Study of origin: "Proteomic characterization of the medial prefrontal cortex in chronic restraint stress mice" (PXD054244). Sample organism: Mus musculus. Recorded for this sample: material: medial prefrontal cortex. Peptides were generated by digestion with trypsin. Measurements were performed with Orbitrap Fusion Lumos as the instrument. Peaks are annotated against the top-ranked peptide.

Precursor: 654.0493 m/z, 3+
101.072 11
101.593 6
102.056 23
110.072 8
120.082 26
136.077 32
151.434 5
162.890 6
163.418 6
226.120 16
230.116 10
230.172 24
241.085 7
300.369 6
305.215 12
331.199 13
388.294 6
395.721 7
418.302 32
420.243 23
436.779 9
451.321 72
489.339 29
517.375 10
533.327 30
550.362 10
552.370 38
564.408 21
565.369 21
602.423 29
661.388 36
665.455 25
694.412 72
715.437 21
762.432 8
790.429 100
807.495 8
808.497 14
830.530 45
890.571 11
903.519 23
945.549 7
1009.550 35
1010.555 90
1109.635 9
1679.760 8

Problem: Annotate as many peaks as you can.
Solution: Q immonium (101.07); E immonium (102.06); Y immonium (136.08); tag ion (305.22); b(1) (420.24); y(1) (451.32); b(2) (533.33); y(2) (552.37); b(3) (661.39); y(3) (715.44); y(10)-NH3 2+ (762.43); b(4) (790.43); b(5) (903.52)

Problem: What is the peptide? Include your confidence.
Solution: (+304.21)-DIQELLTQYTK(+304.21)
Certainty: very high

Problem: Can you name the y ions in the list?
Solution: y1, y2 and y3.

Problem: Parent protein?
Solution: Signal recognition particle 54 kDa protein (Srp54c, E9PXC0), residues 416 to 426.